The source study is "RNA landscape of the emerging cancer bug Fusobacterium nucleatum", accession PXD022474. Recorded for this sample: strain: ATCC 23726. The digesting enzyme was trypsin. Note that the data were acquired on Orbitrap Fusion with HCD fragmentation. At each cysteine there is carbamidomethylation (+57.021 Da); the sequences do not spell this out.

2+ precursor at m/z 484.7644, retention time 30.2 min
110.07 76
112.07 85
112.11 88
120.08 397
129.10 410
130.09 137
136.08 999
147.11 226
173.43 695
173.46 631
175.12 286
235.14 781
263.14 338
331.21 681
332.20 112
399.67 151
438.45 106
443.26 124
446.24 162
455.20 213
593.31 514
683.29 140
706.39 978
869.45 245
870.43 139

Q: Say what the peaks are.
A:
* 136.08 = imm(Y)
* 706.39 = y6
* 235.14 = a2
* 331.21 = y3
* 593.31 = y5
* 120.08 = imm(F)
* 263.14 = b2
* 175.12 = y1
* 869.45 = y7
* 446.24 = y4

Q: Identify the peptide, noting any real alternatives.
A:
1) VYLFDGVR (secure)